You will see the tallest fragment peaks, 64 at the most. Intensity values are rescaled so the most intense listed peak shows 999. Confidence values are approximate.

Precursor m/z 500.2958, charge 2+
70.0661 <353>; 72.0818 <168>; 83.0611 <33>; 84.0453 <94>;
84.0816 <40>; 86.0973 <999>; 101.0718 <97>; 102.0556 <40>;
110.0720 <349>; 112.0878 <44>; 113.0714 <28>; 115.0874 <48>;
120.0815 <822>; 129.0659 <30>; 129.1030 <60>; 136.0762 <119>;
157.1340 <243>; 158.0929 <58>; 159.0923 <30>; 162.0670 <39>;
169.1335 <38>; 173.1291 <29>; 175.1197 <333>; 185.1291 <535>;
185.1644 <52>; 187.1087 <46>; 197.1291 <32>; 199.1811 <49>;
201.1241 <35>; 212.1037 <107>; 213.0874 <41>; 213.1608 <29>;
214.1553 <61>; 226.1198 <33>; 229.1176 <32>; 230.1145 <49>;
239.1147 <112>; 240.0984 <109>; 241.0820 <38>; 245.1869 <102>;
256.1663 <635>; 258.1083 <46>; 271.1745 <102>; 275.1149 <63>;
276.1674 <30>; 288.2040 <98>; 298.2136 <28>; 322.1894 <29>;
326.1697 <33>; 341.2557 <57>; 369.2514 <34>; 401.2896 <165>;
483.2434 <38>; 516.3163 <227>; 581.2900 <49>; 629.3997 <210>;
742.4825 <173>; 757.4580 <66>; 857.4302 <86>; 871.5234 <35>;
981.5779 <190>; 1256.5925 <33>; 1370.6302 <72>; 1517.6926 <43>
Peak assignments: 84.0453: immonium E-H2O, 86.0973: immonium L/I, 101.0718: a1, 102.0556: immonium E, 112.0878: immonium R-NH3, 158.0929: y1-NH3, 175.1197: y1, 230.1145: a2, 240.0984: b2-H2O, 241.0820: b2-NH3, 258.1083: b2, 271.1745: y2-NH3, 288.2040: y2, 401.2896: y3, 516.3163: y4, 581.2900: b5-H2O, 629.3997: y5, 742.4825: y6, 871.5234: y7
Call: QEIIDLIR
Probability correct: 99%
Mods: none
Monoisotopic mass: 998.5760 Da
Matched intensity: 37%
Bonds covered: 7 of 7
Source protein: Cyclic dehypoxanthine futalosine synthase (mqnE2, A0ABY3Z4A0)
Residues: 337-344
Protein's organism: Streptomyces rimosus
Stretches of unproven order: none

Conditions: Sample source (organism): Streptomyces rimosus subsp. rimosus. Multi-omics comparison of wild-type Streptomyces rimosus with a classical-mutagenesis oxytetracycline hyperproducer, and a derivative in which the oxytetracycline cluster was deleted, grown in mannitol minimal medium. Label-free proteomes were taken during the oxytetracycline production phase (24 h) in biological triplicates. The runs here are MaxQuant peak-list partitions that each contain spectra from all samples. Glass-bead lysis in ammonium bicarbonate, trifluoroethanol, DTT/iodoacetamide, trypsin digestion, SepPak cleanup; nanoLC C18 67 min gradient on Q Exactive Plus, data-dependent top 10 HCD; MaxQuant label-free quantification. Experimental condition: material: cells. enzyme=trypsin. The peak lists were processed by MaxQuant, which moves fragments of known charge to their 1+ m/z.